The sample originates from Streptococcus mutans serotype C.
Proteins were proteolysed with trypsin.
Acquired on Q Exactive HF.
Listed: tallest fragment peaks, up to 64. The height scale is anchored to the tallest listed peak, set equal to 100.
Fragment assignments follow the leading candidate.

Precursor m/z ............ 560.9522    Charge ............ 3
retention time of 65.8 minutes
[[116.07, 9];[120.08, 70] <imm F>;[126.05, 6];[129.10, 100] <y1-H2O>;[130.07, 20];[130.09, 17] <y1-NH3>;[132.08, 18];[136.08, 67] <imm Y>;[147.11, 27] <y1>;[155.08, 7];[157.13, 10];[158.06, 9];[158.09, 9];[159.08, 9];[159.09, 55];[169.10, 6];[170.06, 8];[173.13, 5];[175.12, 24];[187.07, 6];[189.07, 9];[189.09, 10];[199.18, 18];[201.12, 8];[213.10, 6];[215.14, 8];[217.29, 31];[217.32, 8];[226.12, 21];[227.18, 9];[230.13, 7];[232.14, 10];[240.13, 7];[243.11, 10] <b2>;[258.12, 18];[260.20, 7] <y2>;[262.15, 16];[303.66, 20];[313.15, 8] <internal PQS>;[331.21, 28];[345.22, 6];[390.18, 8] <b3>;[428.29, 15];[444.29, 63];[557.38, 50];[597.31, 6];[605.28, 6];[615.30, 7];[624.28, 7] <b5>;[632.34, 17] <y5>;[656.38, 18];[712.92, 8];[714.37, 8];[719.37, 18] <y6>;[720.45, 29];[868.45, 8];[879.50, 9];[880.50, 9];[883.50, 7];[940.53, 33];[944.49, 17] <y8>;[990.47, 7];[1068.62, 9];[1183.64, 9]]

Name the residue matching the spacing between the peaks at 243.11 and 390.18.
Here the gap is 147.07, a match for phenylalanine (F) with its residue mass of 147.07.

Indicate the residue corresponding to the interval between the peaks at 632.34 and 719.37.
Difference 87.03, in line with serine (S) (residue mass 87.03).

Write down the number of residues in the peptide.
The peptide has 14 residues.

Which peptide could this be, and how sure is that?
NQFYALPQSPQM(ox)LK, almost certain
Looks chimeric with: WAIKDKGYYLIVGR [z=3] - y1 175.12 | y2 232.14 | b2 258.12 | y3 331.21 | y4 444.29 | y5 557.38 | y8 940.53 | y9 1068.62